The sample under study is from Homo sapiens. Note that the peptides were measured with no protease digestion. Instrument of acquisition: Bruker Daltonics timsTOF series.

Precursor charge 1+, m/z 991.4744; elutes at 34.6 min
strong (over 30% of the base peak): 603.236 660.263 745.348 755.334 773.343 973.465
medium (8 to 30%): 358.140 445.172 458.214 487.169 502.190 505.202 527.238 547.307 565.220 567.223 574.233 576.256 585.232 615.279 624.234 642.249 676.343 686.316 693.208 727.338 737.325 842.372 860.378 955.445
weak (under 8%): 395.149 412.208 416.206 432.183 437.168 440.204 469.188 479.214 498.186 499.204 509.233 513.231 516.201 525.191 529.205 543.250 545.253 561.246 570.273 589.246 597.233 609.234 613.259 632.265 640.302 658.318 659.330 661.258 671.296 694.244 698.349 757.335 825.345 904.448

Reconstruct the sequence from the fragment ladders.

The precursor is at m/z 991.4744, its charge is 1+, and its neutral mass is 990.467 Da.

y series, reading in from the C-terminus, initial value water plus a proton (19.018):
y? 547.307: +528.289 = residues not identified by this step
y? 676.343: +129.036 = E
y? 904.448: +228.105 = a gap that could be D + L/I, or E + V, or M + P, or N + N
MH+ minus the last y ion: 87.03 = S

Starting from a proton (1.007), the b series reads from the N-terminus:
b? 445.172: +444.165 = residues not identified by this step
b? 502.190: +57.018 = G
b? 603.236: +101.046 = T
b? 660.263: +57.027 = G
b? 773.343: +113.080 = L/I
b? 860.378: +87.035 = S
From: last b ion; to: whole peptide (MH+ - H2O); difference: 113.09 = L/I

That gives S[gap 228.105]EGTGLSL; these steps do not settle the rest. Any L could be I.

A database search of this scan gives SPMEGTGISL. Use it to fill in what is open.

PM accounts for the 228.105 gap (calc. 228.093).
The peptide's calculated mass is 990.469 Da.

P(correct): 0.99
Fragment assignments:
773.343 b8
745.348 a8
660.263 b7
755.334 b8-H2O
603.236 b6
973.465 prec-H2O
502.190 b5
860.378 b9
642.249 b7-H2O
585.232 b6-H2O
842.372 b9-H2O
676.343 y7
445.172 b4
547.307 y6
358.140 int PME
904.448 y9
661.258 b7 isotope
632.265 a7
516.201 int PMEGT